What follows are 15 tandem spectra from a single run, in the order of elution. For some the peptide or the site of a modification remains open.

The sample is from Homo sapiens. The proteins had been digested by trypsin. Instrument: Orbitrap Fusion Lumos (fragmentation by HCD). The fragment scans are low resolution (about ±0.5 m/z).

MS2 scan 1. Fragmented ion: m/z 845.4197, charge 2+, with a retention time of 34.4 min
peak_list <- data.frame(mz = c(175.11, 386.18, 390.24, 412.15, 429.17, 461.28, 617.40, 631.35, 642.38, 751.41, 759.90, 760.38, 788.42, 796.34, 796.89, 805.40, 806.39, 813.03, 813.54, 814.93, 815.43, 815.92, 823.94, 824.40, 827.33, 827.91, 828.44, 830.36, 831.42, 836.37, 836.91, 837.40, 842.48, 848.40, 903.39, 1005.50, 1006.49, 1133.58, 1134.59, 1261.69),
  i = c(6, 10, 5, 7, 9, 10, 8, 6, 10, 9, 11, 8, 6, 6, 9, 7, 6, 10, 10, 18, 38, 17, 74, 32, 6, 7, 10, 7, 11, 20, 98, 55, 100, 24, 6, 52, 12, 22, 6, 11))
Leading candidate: [+43.0058]-QQEQKYPQGVASQR (0.85)
Modified residues: carbamylation on the N-terminus
Precursor error: +1.1 ppm
Intensity explained: 63%
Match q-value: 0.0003
Species: Homo sapiens
Annotated peaks:
- y1, 175.11
- y3, 390.24
- y4, 461.28
- y6, 617.40
- y8, 842.48
- y9, 1005.50
- y10, 1133.58
- y11, 1261.69
- y11^2, 631.35
- y13^2, 759.90
- b3, 429.17
- b6, 848.40
- y8-H2O, 824.40
- b3-NH3, 412.15
- b6-H2O, 830.36
- b6-NH3, 831.42
- parent-H2O^2, 836.91
- parent-NH3^2, 837.40
- y9+i, 1006.49
- y10+i, 1134.59

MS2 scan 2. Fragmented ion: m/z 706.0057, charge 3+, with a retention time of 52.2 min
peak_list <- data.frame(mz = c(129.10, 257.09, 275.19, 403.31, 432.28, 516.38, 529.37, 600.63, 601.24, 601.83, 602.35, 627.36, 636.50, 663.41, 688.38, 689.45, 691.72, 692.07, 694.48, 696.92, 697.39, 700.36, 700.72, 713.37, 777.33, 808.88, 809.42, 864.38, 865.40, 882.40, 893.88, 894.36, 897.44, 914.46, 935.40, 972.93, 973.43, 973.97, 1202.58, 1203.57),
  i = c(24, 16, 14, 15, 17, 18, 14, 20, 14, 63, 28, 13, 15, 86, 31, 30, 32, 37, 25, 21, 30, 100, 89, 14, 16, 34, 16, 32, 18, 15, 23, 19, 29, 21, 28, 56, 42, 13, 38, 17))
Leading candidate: [+43.0058]-KGTGLGYGHPGLASSEEAEGR (0.50); else K[+43.0058]GTGLGYGHPGLASSEEAEGR (0.15)
Annotated peaks (top candidate):
- y4, 432.28
- y8, 864.38
- y9, 935.40
- y12, 1202.58
- y12^2, 601.83
- y16^2, 808.88
- y18^2, 893.88
- y20^2, 972.93
- b9, 914.46
- b9-NH3, 897.44
- a6, 529.37
- y7 or b8, 777.33
- parent-H2O^3, 700.36
- y12+i, 1203.57

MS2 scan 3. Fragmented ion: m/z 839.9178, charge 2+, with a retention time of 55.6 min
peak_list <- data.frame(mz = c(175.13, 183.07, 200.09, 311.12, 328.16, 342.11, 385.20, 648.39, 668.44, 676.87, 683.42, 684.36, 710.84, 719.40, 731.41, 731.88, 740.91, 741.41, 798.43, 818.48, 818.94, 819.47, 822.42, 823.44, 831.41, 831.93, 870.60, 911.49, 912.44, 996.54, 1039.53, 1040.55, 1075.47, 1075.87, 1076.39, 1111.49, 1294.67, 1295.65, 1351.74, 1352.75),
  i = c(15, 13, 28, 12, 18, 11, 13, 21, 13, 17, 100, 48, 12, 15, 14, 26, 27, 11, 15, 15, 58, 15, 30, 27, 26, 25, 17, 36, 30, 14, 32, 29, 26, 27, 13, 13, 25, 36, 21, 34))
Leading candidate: AQQGPSAQGK[+43.0058]PTYFR (0.90)
Modified residues: carbamylation on K10
Precursor error: -0.8 ppm
Intensity explained: 42%
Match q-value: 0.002
Species: Homo sapiens
Annotated peaks:
- y1, 175.13
- y5, 683.42
- y7, 911.49
- y8, 1039.53
- y11, 1294.67
- y12, 1351.74
- b2, 200.09
- b3, 328.16
- b4, 385.20
- b10, 996.54
- y13-H2O^2, 731.41
- b2-NH3, 183.07
- b3-NH3, 311.12
- b11-H2O, 1075.47
- y5+i, 684.36

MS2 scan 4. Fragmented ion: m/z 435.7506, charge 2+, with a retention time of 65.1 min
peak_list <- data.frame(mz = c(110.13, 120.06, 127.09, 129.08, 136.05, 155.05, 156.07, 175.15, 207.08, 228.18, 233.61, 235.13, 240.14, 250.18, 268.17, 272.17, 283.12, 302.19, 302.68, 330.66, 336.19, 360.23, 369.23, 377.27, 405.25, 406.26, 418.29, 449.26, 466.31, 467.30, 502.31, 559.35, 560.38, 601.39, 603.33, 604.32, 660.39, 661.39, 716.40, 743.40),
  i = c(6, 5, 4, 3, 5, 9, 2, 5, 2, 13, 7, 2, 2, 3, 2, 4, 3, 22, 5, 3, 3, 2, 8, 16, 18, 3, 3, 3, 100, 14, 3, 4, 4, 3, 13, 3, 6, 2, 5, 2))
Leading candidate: GPIHPPPR (0.99)
Modified residues: none
Precursor error: -0.6 ppm
Intensity explained: 77%
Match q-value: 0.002
Species: Homo sapiens
Annotated peaks:
- y1, 175.15
- y2, 272.17
- y3, 369.23
- y4, 466.31
- y4^2, 233.61
- y5, 603.33
- y5^2, 302.19
- y6, 716.40
- b2, 155.05
- b3, 268.17
- b4, 405.25
- b5, 502.31
- y4-NH3, 449.26
- b3-H2O, 250.18
- a2, 127.09
- a3, 240.14
- a4, 377.27
- imm H, 110.13
- b4+i, 406.26
- y4+i, 467.30
- y5+i, 604.32

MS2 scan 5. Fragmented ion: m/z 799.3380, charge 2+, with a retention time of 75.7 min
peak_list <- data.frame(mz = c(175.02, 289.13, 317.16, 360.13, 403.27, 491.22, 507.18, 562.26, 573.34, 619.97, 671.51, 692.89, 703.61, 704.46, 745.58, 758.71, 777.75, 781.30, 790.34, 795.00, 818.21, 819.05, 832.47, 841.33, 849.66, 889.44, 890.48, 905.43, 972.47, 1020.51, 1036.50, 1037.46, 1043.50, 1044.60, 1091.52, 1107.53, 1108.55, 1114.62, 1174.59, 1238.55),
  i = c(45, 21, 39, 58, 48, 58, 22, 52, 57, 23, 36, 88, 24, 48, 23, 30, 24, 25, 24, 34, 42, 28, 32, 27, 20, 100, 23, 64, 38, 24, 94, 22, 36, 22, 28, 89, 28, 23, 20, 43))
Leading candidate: [+43.0058]-MGQMAM[+15.9949]GGAMGINNR (0.75); else [+43.0058]-MGQMAMGGAM[+15.9949]GINNR (0.10)
Species: Homo sapiens
Annotated peaks (top candidate):
- y2, 289.13
- y3, 403.27
- y5, 573.34
- y6, 704.46
- y8, 832.47
- y9, 889.44
- y10, 1036.50
- y11, 1107.53
- y12, 1238.55
- y12^2, 619.97
- b3, 360.13
- b4, 491.22
- b5, 562.26
- b1 or y1, 175.02
- parent-H2O^2, 790.34
- y9+i, 890.48
- y10+i, 1037.46
- y11+i, 1108.55

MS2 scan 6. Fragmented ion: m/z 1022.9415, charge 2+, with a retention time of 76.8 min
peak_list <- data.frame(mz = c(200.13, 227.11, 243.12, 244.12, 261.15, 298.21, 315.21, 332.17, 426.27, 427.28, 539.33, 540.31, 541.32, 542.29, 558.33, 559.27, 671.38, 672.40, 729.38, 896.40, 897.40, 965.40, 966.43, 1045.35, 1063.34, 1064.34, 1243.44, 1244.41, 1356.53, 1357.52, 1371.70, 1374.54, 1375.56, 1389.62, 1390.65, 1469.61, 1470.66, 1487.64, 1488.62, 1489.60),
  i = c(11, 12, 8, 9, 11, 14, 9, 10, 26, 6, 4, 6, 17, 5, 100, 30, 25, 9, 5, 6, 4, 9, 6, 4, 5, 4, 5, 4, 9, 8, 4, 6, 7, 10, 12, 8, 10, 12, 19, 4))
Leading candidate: EEEEEIHS[+79.9663]PTLLPEAQN (0.90)
Modified residues: phosphorylation on S8
Precursor error: +0.5 ppm
Intensity explained: 74%
Species: Homo sapiens
Annotated peaks:
- y2, 261.15
- y3, 332.17
- y5, 558.33
- y6, 671.38
- b7, 896.40
- b8, 1063.34
- b11, 1374.54
- b12, 1487.64
- y2-H2O, 243.12
- y2-NH3, 244.12
- y3-NH3, 315.21
- y5-H2O, 540.31
- y5-NH3, 541.32
- b8-H3PO4, 965.40
- b8-H2O, 1045.35
- b10-H2O, 1243.44
- b11-H2O, 1356.53
- b12-H3PO4, 1389.62
- b12-H2O, 1469.61
- b12-NH3, 1470.66
- y5-NH3+i, 542.29
- y5+i, 559.27
- y6+i, 672.40
- b7+i, 897.40
- b8-H3PO4+i, 966.43
- b8+i, 1064.34
- b10-H2O+i, 1244.41
- b11-H2O+i, 1357.52

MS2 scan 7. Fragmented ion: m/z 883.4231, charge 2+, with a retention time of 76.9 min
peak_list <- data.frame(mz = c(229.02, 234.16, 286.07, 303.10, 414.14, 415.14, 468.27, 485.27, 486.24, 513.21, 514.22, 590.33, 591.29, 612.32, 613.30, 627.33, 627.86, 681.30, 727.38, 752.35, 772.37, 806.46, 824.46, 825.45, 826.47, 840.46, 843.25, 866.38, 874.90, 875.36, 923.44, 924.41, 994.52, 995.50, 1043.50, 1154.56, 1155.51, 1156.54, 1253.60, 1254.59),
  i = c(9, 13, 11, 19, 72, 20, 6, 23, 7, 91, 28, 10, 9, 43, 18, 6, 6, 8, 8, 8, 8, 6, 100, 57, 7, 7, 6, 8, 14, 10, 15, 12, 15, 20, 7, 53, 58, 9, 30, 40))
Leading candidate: MNGQ[-17.0265]VVC[+57.0215]AVPHNLESK (0.40); else MN[-17.0265]GQVVC[+57.0215]AVPHNLESK (0.35)
Annotated peaks (top candidate):
- y2, 234.16
- y5, 590.33
- y6, 727.38
- y7, 824.46
- y8, 923.44
- y9, 994.52
- y10, 1154.56
- y11, 1253.60
- y11^2, 627.33
- b3, 303.10
- b4, 414.14
- b5, 513.21
- b6, 612.32
- b7, 772.37
- b8, 843.25
- y7-H2O, 806.46
- b2-NH3, 229.02
- b3-NH3, 286.07
- a5, 485.27
- b4+i, 415.14
- b5+i, 514.22
- b6+i, 613.30
- y7+i, 825.45

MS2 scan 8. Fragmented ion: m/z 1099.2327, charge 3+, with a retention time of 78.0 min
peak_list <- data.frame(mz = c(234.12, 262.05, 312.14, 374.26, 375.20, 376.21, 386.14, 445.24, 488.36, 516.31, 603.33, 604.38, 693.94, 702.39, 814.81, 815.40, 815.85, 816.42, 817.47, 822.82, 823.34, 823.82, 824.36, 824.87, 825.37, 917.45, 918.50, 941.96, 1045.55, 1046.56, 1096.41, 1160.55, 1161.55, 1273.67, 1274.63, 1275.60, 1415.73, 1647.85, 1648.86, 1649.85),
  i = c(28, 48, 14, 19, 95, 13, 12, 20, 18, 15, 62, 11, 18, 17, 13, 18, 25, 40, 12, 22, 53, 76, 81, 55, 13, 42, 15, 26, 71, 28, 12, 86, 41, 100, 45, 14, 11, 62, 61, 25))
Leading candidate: unassigned

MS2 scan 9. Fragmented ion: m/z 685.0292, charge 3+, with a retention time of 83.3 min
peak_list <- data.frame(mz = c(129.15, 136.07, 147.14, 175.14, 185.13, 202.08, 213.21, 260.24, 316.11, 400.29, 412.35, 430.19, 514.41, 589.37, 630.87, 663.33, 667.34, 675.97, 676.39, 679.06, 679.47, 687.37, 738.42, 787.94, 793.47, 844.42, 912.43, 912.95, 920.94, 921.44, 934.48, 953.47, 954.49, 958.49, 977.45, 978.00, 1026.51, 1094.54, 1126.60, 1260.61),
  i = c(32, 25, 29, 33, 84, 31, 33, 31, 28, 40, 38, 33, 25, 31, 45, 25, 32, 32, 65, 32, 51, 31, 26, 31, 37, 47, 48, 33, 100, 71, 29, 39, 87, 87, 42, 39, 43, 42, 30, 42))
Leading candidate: VIH[+15.9949]LSNLPHSGYSDSAVLK (0.75)
Annotated peaks:
- y1, 147.14
- y2, 260.24
- y4, 430.19
- y10, 1026.51
- y12, 1260.61
- y12^2, 630.87
- y13^2, 687.37
- y15^2, 787.94
- y16^2, 844.42
- y17^2, 920.94
- y18^2, 977.45
- b2, 213.21
- b7, 793.47
- b9^2, 514.41
- y1-H2O, 129.15
- y4-H2O, 412.35
- b6-NH3, 663.33
- a2, 185.13
- parent-H2O^3, 679.06
- imm Y, 136.07

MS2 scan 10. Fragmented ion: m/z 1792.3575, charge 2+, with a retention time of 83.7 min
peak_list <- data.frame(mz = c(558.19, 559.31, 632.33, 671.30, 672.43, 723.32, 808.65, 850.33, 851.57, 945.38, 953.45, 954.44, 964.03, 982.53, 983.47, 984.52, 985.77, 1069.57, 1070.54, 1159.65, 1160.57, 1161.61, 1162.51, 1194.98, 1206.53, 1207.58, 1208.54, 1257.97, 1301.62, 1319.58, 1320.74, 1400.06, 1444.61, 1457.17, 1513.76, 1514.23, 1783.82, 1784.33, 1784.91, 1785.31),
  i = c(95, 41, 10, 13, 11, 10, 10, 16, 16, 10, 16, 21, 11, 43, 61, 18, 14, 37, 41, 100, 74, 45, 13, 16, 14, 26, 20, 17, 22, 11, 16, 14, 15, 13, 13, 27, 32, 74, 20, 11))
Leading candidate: AQ[+0.9840]QGPSAQGKPTYFREEEEEIHSPTLLPEAQN selected as M+1 (0.30); else AQQGPSAQ[+0.9840]GKPTYFREEEEEIHSPTLLPEAQN selected as M+1 (0.30); else AQQ[+0.9840]GPSAQGKPTYFREEEEEIHSPTLLPEAQN selected as M+1 (0.25)
Annotated peaks (top candidate):
- y5, 558.19
- y6, 671.30
- y9, 982.53
- y10, 1069.57
- y11, 1206.53
- y12, 1319.58
- b10, 954.44
- b25^2, 1400.06
- b14-H2O, 1444.61
- parent-NH3^2, 1783.82
- y5+i, 559.31

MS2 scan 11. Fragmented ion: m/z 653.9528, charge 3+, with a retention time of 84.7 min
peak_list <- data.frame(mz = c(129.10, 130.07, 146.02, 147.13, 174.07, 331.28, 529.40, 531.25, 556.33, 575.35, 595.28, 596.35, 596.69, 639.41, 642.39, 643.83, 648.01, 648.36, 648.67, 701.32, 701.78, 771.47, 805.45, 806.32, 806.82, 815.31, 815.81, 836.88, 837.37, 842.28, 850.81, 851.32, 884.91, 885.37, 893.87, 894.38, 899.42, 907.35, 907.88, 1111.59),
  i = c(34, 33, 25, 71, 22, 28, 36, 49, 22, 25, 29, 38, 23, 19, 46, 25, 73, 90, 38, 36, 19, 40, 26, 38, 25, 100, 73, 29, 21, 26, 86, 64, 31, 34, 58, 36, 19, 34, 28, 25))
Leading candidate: MNGT[+79.9663]LDHPDQPDLDAIK (0.85)
Modified residues: phosphorylation on T4
Precursor error: -4.0 ppm
Intensity explained: 44%
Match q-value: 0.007
Species: Homo sapiens
Annotated peaks:
- y1, 147.13
- y3, 331.28
- y7, 771.47
- y8, 899.42
- y10, 1111.59
- y10^2, 556.33
- b9^2, 531.25
- b11^2, 643.83
- b12^2, 701.32
- b14^2, 815.31
- b15^2, 850.81
- b16^2, 907.35
- y1-H2O, 129.10
- b15-H2O^2 or b15-NH3^2, 842.28
- parent-H2O^3, 648.36

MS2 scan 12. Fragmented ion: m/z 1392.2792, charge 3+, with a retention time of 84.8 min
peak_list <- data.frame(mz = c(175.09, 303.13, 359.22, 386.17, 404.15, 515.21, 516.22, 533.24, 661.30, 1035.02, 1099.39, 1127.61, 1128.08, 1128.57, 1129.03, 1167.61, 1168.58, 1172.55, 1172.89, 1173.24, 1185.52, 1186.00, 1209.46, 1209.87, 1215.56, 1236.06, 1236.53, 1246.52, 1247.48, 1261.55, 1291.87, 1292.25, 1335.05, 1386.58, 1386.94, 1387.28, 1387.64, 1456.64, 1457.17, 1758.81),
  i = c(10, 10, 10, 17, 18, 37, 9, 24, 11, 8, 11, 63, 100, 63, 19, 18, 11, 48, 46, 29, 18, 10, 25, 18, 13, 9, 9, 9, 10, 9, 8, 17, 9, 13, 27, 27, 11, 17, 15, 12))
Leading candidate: unassigned

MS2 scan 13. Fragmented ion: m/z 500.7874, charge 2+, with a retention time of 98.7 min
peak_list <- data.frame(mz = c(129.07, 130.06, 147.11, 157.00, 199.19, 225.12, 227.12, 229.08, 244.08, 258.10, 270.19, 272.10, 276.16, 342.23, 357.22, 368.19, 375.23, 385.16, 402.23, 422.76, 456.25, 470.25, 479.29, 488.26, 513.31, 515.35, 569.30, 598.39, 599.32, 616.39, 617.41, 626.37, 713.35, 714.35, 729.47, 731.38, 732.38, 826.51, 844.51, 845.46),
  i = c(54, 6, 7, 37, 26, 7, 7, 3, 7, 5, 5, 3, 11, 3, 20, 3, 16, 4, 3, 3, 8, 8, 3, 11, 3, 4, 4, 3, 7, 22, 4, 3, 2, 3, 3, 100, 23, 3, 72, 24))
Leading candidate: [+43.0058]-LLDQIVEK (0.85)
Modified residues: carbamylation on the N-terminus
Precursor error: +0.2 ppm
Intensity explained: 83%
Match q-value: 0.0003
Species: Homo sapiens
Annotated peaks:
- y1, 147.11
- y2, 276.16
- y3, 375.23
- y4, 488.26
- y5, 616.39
- y6, 731.38
- y7, 844.51
- y7^2, 422.76
- b1, 157.00
- b2, 270.19
- b3, 385.16
- b4, 513.31
- b5, 626.37
- y2-H2O, 258.10
- y4-H2O, 470.25
- y5-NH3, 599.32
- y6-H2O, 713.35
- y6-NH3, 714.35
- b3-NH3, 368.19
- a1, 129.07
- a3 or y3-H2O, 357.22
- y5+i, 617.41
- y6+i, 732.38
- y7+i, 845.46

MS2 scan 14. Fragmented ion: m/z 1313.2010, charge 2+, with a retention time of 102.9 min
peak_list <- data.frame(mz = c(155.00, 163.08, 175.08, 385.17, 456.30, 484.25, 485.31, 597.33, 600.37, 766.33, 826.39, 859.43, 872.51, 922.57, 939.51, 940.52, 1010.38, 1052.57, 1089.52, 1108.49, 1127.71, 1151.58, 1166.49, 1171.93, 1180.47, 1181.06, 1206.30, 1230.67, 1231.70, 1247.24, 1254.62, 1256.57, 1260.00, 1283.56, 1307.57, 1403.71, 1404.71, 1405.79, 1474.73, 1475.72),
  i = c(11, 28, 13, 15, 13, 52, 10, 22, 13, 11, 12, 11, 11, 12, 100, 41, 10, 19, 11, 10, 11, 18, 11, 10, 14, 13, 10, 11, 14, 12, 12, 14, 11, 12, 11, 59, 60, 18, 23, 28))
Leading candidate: [+43.0058]-INNVIDNLIVAPGTFEVQIEEVR (0.40)
Annotated peaks:
- y1, 175.08
- y7, 872.51
- y12, 1403.71
- y13, 1474.73
- b3, 385.17
- b4, 484.25
- b5, 597.33
- b7, 826.39
- b8, 939.51
- b9, 1052.57
- b10, 1151.58
- y10-H2O, 1231.70
- b8-NH3, 922.57
- a4, 456.30
- b4+i, 485.31
- b8+i, 940.52
- y12+i, 1404.71

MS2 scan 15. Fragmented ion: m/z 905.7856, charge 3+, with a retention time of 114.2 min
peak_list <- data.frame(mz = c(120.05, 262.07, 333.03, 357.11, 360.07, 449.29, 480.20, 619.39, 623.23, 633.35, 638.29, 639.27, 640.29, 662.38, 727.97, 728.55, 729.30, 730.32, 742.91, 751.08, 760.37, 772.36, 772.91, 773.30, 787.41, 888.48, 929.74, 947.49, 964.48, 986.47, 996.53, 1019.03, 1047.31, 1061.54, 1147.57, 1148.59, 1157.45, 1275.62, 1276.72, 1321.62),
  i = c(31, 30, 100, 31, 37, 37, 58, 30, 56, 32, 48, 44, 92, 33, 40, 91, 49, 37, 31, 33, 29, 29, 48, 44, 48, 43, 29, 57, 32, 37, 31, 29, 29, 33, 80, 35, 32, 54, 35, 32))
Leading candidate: [+43.0058]-AFAFVTFADDQIAQSLC[+57.0215]GEDLIIK (0.35)
Annotated peaks:
- y7, 787.41
- y8, 947.49
- y10, 1147.57
- y11, 1275.62
- y11^2, 638.29
- b2, 262.07
- b3, 333.03
- b4, 480.20
- imm F, 120.05
- y10+i, 1148.59
- y11+i, 1276.72